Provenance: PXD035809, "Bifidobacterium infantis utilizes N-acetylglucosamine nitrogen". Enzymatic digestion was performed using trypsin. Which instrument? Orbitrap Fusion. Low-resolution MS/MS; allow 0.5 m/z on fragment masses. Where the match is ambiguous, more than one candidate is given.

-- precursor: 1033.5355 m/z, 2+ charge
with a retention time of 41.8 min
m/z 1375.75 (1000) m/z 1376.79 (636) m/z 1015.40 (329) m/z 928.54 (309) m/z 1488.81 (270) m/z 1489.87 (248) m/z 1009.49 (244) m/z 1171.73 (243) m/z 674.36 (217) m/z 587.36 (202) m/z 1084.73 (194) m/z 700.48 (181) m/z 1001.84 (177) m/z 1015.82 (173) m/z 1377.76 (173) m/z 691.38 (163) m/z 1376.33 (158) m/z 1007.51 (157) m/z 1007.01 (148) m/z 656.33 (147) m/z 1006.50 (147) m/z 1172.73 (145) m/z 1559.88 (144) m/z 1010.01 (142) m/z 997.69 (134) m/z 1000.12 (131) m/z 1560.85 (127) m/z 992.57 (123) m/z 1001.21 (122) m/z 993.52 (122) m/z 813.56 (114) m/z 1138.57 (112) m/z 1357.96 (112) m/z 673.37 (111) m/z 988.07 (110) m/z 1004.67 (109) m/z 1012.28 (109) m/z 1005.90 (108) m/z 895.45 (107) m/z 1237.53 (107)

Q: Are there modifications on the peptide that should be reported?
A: Yes, namely oxidation on M9.

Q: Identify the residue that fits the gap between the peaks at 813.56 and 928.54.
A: The step is 114.98; aspartate (D) has residue mass 115.03 and matches it.

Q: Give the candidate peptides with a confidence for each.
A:
1) GATNYAIGM(+15.99)SGVDIIEAVLR	very high

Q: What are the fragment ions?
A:
1375.75,y13
928.54,y8
1488.81,y14
1489.87,y14 13C
1171.73,y11
674.36,b7-NH3
587.36,y5
1084.73,y10
700.48,y6
691.38,b7
1172.73,y11 13C
1559.88,y15
1560.85,y15 13C
813.56,y7
1138.57,b12
673.37,b7-H2O
895.45,b9

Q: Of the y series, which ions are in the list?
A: y5, y6, y7, y8, y10, y11, y13, y14 and y15.

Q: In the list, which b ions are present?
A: b7, b9 and b12.

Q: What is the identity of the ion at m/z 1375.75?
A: It is y13 at m/z 1375.75: the last 13 residues (GMSGVDIIEAVLR), charge 1+.